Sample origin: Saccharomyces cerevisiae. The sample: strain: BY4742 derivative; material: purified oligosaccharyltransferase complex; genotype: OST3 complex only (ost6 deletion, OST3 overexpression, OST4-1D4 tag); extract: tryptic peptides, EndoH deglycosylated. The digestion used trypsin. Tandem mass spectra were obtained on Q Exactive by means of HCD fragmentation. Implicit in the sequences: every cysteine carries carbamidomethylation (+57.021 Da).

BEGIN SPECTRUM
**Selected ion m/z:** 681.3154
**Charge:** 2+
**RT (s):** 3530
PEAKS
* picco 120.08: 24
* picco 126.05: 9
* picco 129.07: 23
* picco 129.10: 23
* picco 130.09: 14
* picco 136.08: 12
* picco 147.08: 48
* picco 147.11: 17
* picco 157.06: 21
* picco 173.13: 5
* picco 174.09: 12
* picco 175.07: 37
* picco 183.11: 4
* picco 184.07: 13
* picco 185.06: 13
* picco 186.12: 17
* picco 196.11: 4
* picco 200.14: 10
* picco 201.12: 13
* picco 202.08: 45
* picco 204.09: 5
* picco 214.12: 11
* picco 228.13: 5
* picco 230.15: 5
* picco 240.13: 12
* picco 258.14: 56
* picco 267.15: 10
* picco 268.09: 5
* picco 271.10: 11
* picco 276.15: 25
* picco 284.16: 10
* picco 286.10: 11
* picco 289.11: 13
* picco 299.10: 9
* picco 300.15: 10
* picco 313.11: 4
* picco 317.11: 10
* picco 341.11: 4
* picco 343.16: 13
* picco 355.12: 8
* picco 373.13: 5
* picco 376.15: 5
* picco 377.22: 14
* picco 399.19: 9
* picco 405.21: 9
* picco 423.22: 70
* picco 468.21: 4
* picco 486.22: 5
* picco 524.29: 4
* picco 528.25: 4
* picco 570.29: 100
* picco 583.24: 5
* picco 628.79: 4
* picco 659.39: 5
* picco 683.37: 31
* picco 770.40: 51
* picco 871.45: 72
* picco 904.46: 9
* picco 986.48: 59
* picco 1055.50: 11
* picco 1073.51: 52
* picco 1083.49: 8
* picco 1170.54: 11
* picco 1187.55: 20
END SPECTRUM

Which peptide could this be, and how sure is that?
{"SSNSDTSIFFT[Formyl]K": 0.90}

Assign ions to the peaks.
| m/z | ion |
|---|---|
| 147.11 | y1 |
| 276.15 | y2 |
| 423.22 | y3 |
| 570.29 | y4 |
| 683.37 | y5 |
| 770.40 | y6 |
| 871.45 | y7 |
| 986.48 | y8 |
| 1073.51 | y9 |
| 1187.55 | y10 |
| 175.07 | b2 |
| 289.11 | b3 |
| 376.15 | b4 |
| 129.10 | y1-H2O |
| 130.09 | y1-NH3 |
| 258.14 | y2-H2O |
| 405.21 | y3-H2O |
| 1055.50 | y9-H2O |
| 528.25 | y9-H2O^2 |
| 1170.54 | y10-NH3 |
| 628.79 | y11-H2O^2 |
| 157.06 | b2-H2O |
| 271.10 | b3-H2O |
| 147.08 | a2 |
| 173.13 | internal SI-CO |
| 174.09 | internal SN-CO |
| 183.11 | internal SI-H2O |
| 184.07 | internal SN-H2O |
| 201.12 | internal SI |
| 202.08 | internal SN |
| 299.10 | internal NSD-H2O |
| 317.11 | internal NSD |
| 120.08 | Imm-F |

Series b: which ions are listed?
b2, b3 and b4.